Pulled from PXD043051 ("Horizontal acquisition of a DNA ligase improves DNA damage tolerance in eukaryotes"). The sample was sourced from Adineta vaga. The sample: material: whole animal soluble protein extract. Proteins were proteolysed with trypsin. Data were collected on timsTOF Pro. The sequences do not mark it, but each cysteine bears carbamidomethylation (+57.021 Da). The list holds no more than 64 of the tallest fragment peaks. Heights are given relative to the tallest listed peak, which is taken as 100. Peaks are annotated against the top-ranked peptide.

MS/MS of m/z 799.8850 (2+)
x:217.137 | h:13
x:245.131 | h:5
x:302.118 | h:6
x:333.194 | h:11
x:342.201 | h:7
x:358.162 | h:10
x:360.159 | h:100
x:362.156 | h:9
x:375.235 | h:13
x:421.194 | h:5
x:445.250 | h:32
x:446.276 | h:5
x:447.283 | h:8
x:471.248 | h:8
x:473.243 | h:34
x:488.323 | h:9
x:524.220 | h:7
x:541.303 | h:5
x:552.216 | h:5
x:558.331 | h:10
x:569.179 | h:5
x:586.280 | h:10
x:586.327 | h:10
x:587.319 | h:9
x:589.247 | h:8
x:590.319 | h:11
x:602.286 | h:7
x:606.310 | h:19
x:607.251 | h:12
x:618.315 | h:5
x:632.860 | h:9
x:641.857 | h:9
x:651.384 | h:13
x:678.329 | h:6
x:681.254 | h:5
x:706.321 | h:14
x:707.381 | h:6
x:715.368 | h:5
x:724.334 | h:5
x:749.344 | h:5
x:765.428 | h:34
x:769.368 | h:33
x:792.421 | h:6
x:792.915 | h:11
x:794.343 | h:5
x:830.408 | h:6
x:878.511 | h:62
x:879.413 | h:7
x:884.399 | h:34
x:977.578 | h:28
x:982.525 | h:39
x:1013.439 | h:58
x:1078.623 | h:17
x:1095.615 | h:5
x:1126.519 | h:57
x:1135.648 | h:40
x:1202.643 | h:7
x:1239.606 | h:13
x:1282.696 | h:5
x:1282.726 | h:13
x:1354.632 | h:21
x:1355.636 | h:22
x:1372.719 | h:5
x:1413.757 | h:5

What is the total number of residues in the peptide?
Number of residues: 12.

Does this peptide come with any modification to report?
Modifications to report: none.

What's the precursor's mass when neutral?
First m/z − 1.00728, then × 2: 1597.755 Da.

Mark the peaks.
217.137 a2, 245.131 b2, 333.194 y2, 342.201 internal-LDI, 360.159 b3, 445.250 a4, 446.276 y3, 471.248 internal-DILE, 473.243 b4, 552.216 internal-DYCI, 558.331 a5, 586.327 b5, 606.310 y4, 715.368 b6, 769.368 y5, 884.399 y6, 1013.439 y7, 1126.519 y8, 1239.606 y9, 1354.632 y10, 1355.636 y10 M+1

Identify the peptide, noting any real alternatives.
MLDILEDYCIWK
Confidence: firm, 99%
Likely interfering peptide: VEEFLPIVSEFYK [z=2] - 358.162 b3, 618.315 b5, 982.525 y8, 1095.615 y9